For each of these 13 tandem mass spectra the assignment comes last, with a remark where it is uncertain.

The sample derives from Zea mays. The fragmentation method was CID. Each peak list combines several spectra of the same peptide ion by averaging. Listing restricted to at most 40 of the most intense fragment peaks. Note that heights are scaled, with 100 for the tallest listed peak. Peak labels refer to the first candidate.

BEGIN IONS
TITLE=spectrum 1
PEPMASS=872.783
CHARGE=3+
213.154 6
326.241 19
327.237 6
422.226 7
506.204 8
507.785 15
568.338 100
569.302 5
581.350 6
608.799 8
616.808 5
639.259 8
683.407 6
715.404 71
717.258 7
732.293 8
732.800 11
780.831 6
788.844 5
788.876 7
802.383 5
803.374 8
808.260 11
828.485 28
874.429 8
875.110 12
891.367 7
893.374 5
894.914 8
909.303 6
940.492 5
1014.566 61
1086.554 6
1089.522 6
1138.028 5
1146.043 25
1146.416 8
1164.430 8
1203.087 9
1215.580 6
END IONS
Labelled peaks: 213.15 = b_2, 326.24 = b_3, 506.20 = internal-TPC(+57.02)F, 507.79 = y_8++, 568.34 = y_5, 581.35 = b_6, 715.40 = y_6, 808.26 = internal-PC(+57.02)FEC(+57.02)N, 828.49 = y_7, 1014.57 = y_8, 1086.55 = b_10, 1146.04 = y_19++, 1215.58 = b_11
Proposed peptides:
1. VIIPGTTPC(+57.02)FEC(+57.02)NIWLFPPQVK (prob. 0.90)
Theoretical neutral mass: 2615.3280 Da; Residues whose order the peaks leave open: V1-I2, P4-T6, T7-F10, C12-I14, P18-K22

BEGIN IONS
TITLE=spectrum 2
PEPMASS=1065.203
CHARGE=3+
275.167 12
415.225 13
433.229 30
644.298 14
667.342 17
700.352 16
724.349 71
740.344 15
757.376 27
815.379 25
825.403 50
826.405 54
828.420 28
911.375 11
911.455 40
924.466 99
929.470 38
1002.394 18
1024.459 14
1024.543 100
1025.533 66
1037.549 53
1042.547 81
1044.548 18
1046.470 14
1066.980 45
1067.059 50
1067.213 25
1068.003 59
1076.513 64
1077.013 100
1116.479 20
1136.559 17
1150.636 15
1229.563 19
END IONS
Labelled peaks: 275.17 = y_2, 415.23 = y_4-H2O, 433.23 = y_4, 644.30 = b_6, 667.34 = y_6, 724.35 = y_7, 740.34 = b_7-NH3, 757.38 = b_7, 825.40 = y_8, 826.41 = y_8 iso1, 828.42 = b_8, 911.46 = b_9-H2O, 924.47 = y_9, 929.47 = b_9, 1024.54 = b_10-H2O, 1025.53 = b_10-NH3, 1037.55 = y_10, 1042.55 = b_10, 1068.00 = y_19-NH3++, 1076.51 = y_19++, 1077.01 = y_19++ iso1, 1150.64 = y_11
Proposed peptides:
1. VIMNEGLATIPVQC(+57.02)LDEC(+57.02)ILVTGAYGTQK (prob. 0.90)
Theoretical neutral mass: 3192.5869 Da; Residues whose order the peaks leave open: V1-G6, P11-C18, A24-Y25, G26-T27, Q28-K29

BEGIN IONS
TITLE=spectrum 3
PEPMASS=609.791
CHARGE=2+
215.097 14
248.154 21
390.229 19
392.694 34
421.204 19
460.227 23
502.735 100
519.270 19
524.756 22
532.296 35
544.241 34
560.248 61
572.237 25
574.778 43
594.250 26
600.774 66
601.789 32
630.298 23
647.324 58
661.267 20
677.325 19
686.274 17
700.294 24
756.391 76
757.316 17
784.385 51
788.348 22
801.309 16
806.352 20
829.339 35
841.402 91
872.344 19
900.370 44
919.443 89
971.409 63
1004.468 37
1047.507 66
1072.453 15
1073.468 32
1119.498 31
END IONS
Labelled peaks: 215.10 = b_2, 248.15 = y_2, 390.23 = y_4, 392.69 = y_7++, 421.20 = y_8++, 502.74 = y_9++, 519.27 = y_5, 544.24 = a_5, 560.25 = y_10++, 572.24 = b_5, 600.77 = precursor-H2O++, 630.30 = y_6-NH3, 647.32 = y_6, 700.29 = b_6, 784.39 = y_7, 829.34 = b_7, 841.40 = y_8, 900.37 = b_8, 971.41 = b_9, 1004.47 = y_9, 1072.45 = b_10, 1119.50 = y_10
Proposed peptides:
1. VDYGHQEAATK (prob. 0.99)
Theoretical neutral mass: 1217.5677 Da; Residues whose order the peaks leave open: none

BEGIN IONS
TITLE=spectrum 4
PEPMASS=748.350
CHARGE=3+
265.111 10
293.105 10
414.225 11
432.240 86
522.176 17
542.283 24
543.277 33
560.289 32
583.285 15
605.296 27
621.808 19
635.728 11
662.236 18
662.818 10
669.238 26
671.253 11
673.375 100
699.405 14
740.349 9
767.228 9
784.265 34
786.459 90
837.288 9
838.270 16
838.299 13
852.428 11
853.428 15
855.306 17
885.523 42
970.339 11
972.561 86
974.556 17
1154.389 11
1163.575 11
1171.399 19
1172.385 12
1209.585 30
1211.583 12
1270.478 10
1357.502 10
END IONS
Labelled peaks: 265.11 = a_2, 293.11 = b_2, 414.23 = y_4-H2O, 432.24 = y_4, 522.18 = b_4, 542.28 = y_5-H2O, 543.28 = y_5-NH3, 560.29 = y_5, 669.24 = b_5, 673.38 = y_6, 767.23 = b_6-NH3, 784.27 = b_6, 786.46 = y_7, 837.29 = b_7-H2O, 838.27 = b_7-NH3, 852.43 = y_16-H2O++, 855.31 = b_7, 885.52 = y_8, 970.34 = b_8, 972.56 = y_9, 1154.39 = b_10-H2O, 1172.39 = b_10
Proposed peptides:
1. YEDNFDAN(+0.98)SN(+0.98)VSVIIQPTSK (prob. 0.99)
Theoretical neutral mass: 2242.0277 Da; Residues whose order the peaks leave open: Y1-E2, D3-N4, S9-N10, P17-K20

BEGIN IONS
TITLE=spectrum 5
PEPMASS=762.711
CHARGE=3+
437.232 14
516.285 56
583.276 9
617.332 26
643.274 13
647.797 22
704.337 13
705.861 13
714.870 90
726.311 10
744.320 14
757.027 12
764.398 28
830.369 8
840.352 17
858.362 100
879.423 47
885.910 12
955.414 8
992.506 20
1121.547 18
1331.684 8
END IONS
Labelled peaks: 437.23 = internal-PPIE, 516.29 = y_4, 583.28 = b_11++, 617.33 = y_5, 643.27 = b_6, 647.80 = b_12++, 704.34 = b_13++, 705.86 = y_12-H2O++, 714.87 = y_12++, 726.31 = b_7-H2O, 744.32 = b_7, 757.03 = precursor-NH3+++, 764.40 = y_6, 830.37 = a_8, 840.35 = b_8-H2O, 858.36 = b_8, 879.42 = y_7, 885.91 = b_16++, 955.41 = b_9, 992.51 = y_8, 1121.55 = y_9, 1331.68 = y_11
Proposed peptides:
1. YHAN(+0.98)GVTNPPIEIDFTPPFR (prob. 0.99)
Theoretical neutral mass: 2285.1117 Da; Residues whose order the peaks leave open: Y1-V6, P10-I11, P17-R20

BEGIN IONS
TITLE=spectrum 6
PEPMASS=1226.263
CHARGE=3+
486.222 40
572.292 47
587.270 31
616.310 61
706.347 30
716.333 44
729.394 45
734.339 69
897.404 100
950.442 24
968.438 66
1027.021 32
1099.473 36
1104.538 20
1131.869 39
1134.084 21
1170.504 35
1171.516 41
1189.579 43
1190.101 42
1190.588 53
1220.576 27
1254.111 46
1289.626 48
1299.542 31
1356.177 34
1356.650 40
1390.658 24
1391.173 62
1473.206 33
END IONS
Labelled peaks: 486.22 = b_4, 572.29 = y_6, 587.27 = b_5, 616.31 = y_12++, 706.35 = a_6, 716.33 = b_6-H2O, 729.39 = y_14++, 734.34 = b_6, 897.40 = b_7, 968.44 = b_8, 1099.47 = b_9, 1170.50 = b_10, 1171.52 = b_10 iso1, 1189.58 = y_22++, 1220.58 = precursor-NH3+++, 1254.11 = y_23++, 1289.63 = y_24++, 1299.54 = b_11, 1390.66 = y_26++, 1391.17 = y_26++ iso1
Proposed peptides:
1. VWAETFYAMAENNVM(+15.99)FEGILLKPSM(+15.99)VTPGAEAK (prob. 0.90)
Theoretical neutral mass: 3675.7663 Da; Residues whose order the peaks leave open: V1-E4, N12-I19, K22-T27, P28-K33

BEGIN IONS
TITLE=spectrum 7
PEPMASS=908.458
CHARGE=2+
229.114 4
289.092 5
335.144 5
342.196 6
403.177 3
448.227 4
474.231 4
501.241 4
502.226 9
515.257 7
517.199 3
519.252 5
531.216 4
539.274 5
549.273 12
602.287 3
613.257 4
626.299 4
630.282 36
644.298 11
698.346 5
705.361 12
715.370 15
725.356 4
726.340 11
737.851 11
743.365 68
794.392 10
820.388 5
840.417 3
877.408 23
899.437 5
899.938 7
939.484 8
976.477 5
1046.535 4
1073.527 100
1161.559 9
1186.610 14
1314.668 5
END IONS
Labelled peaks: 229.11 = b_2, 289.09 = internal-C(+57.02)Q, 335.14 = y_2, 342.20 = b_3, 448.23 = y_3, 474.23 = a_4, 502.23 = b_4, 515.26 = internal-IC(+57.02)QL, 531.22 = internal-EIC(+57.02)Q, 549.27 = y_4, 602.29 = a_5, 613.26 = b_5-NH3, 630.28 = b_5, 705.36 = y_6, 715.37 = a_6, 725.36 = b_6-H2O, 726.34 = b_6-NH3, 737.85 = y_13++, 743.37 = b_6, 794.39 = y_14++, 820.39 = y_7, 840.42 = b_7, 877.41 = y_8, 899.44 = precursor-H2O++, 899.94 = precursor-NH3++, 939.48 = b_8, 976.48 = y_9, 1073.53 = y_10, 1186.61 = y_11, 1314.67 = y_12
Proposed peptides:
1. VEIC(+57.02)QLPVGDGVTLC(+57.02)R (prob. 0.99)
Theoretical neutral mass: 1814.9019 Da; Residues whose order the peaks leave open: V1-E2, G11-V12, C15-R16

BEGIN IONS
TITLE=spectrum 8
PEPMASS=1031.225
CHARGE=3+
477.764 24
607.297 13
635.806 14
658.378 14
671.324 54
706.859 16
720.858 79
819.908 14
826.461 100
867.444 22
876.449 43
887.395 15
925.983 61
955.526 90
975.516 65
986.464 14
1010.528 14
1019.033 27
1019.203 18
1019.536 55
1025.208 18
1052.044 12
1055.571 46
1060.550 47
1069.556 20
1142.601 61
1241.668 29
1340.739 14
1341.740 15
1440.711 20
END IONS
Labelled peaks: 477.76 = y_9++, 607.30 = b_11++, 635.81 = b_12++, 658.38 = y_6, 671.32 = b_13++, 720.86 = b_14++, 819.91 = b_16++, 826.46 = y_16++, 867.44 = b_17-H2O++, 876.45 = b_17++, 887.40 = b_8, 925.98 = b_18++, 975.52 = b_19++, 986.46 = b_9, 1019.03 = b_20++, 1019.54 = b_20++ iso1, 1025.21 = precursor-H2O+++, 1055.57 = y_10, 1060.55 = b_21-H2O++, 1069.56 = b_21++, 1142.60 = y_11, 1241.67 = y_12, 1340.74 = y_13, 1341.74 = y_13 iso1, 1440.71 = b_14
Proposed peptides:
1. YGHN(+0.98)GLMLVQVGAVPTIVVSTPQAAEAVLR (prob. 0.90)
Theoretical neutral mass: 3090.6536 Da; Residues whose order the peaks leave open: Y1-L8, Q10-V11, P15-T16, P22-A24, A25-R30

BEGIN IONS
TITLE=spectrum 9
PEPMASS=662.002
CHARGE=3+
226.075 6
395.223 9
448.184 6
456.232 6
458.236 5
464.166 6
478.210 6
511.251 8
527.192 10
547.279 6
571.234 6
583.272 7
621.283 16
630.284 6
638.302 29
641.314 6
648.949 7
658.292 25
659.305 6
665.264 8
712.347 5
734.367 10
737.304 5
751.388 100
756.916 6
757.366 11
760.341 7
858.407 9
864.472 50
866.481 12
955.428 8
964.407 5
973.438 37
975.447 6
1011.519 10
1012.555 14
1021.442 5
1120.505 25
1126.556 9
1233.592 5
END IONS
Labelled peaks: 395.22 = y_3, 456.23 = b_5, 621.28 = y_5-NH3, 638.30 = y_5, 658.29 = b_7, 659.31 = b_7 iso1, 712.35 = y_12-H2O++, 734.37 = y_6-NH3, 751.39 = y_6, 757.37 = b_8, 858.41 = b_9, 864.47 = y_7, 955.43 = b_10-H2O, 973.44 = b_10, 1011.52 = y_8, 1120.51 = b_11, 1126.56 = y_9, 1233.59 = b_12
Proposed peptides:
1. VGDLASDVTDFILQDTFK (prob. 0.99)
Theoretical neutral mass: 1982.9837 Da; Residues whose order the peaks leave open: V1-A5, S6-D7, Q14-D15, T16-K18

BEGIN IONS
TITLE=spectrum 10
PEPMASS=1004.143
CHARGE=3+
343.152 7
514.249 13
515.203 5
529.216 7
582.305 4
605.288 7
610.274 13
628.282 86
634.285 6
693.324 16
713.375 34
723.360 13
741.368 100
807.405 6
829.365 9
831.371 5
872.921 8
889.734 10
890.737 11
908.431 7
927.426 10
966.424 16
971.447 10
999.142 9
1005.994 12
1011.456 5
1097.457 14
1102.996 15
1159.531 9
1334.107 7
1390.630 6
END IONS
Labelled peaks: 634.29 = y_11++, 693.32 = b_6, 829.37 = y_7, 889.73 = y_23+++, 927.43 = y_24+++, 966.42 = y_8, 1097.46 = y_9, 1103.00 = y_19++, 1159.53 = y_20++, 1334.11 = y_23++, 1390.63 = y_24++
Proposed peptides:
1. VMIGEYLGQHEEFPLAVMHSYVDSMK (prob. 0.90)
Theoretical neutral mass: 3009.4075 Da; Residues whose order the peaks leave open: V1-M2, G4-Y6, G8-L15, A16-V17, S20-K26

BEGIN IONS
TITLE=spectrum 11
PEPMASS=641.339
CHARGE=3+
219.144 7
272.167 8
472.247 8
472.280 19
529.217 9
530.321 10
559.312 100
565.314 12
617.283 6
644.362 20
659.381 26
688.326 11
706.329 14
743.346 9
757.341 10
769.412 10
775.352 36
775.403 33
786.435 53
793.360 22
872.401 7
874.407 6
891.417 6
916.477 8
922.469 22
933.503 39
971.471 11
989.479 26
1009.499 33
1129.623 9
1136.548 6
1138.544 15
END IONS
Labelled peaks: 219.14 = a_2, 272.17 = y_2, 472.25 = internal-PVFQ, 472.28 = y_4, 559.31 = y_5, 565.31 = y_10++, 617.28 = b_6-H2O, 688.33 = b_7-H2O, 706.33 = b_7, 769.41 = y_7-NH3, 775.35 = b_8-H2O, 786.44 = y_7, 793.36 = b_8, 872.40 = b_9-H2O, 916.48 = y_8-NH3, 933.50 = y_8, 971.47 = b_10-H2O, 989.48 = b_10, 1129.62 = y_10, 1136.55 = b_11
Proposed peptides:
1. VFTGTEASPVFQVSSIPR (prob. 0.90)
Theoretical neutral mass: 1920.9945 Da; Residues whose order the peaks leave open: V1-A7, P9-V10, Q12-V13, S15-I16, P17-R18

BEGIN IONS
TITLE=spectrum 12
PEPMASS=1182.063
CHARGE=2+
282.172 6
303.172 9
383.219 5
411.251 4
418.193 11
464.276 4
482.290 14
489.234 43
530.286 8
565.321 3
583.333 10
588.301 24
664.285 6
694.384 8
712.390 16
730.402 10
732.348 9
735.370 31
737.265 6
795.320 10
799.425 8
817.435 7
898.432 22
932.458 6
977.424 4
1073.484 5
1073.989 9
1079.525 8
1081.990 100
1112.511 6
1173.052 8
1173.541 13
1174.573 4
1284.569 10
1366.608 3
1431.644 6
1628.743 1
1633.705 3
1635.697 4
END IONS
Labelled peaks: 282.17 = internal-PLA, 303.17 = y_2, 383.22 = internal-PLAT, 411.25 = b_4, 418.19 = y_3, 464.28 = b_5-H2O, 482.29 = b_5, 489.23 = y_4, 530.29 = internal-PLATF, 565.32 = b_6-H2O, 583.33 = b_6, 588.30 = y_5, 712.39 = b_7-H2O, 730.40 = b_7, 735.37 = y_6, 799.43 = b_8-H2O, 817.44 = b_8, 898.43 = y_7, 932.46 = b_9, 1073.48 = y_19-NH3++, 1073.99 = y_19-NH3++ iso1, 1079.53 = b_10, 1081.99 = y_19++, 1112.51 = y_9, 1173.05 = precursor-H2O++, 1173.54 = precursor-NH3++, 1284.57 = y_11, 1366.61 = b_13, 1431.64 = y_12, 1628.74 = b_15, 1633.71 = y_14
Proposed peptides:
1. TVPLATFSDFGDDVYFVADQR (prob. 0.99)
Theoretical neutral mass: 2362.1117 Da; Residues whose order the peaks leave open: T1-V2, P3-L4, G11-D12, Q20-R21

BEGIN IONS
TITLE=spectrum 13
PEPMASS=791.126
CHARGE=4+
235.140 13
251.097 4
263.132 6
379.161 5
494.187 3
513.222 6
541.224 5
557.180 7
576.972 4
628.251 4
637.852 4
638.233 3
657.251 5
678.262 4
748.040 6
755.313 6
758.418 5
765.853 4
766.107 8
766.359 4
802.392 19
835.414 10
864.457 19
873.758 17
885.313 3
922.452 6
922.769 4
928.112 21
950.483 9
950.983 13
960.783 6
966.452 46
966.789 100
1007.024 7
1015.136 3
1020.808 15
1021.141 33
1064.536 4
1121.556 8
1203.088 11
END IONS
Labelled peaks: 235.14 = a_2, 263.13 = b_2, 513.22 = a_4, 541.22 = b_4, 576.97 = y_16+++, 637.85 = y_12++, 638.23 = b_5-H2O, 755.31 = b_6, 766.36 = y_27++++, 922.45 = y_17++, 950.98 = y_18++
Proposed peptides:
1. VYDYDVYN(+0.98)DLGDPDKNPAHQRPVLGGN(+0.98)K (prob. 0.60)
2. VYDYDVYN(+0.98)DLGDPDKNPAHQ(+0.98)RPVLGGNK (prob. 0.25)
The peaks do not settle the modification site.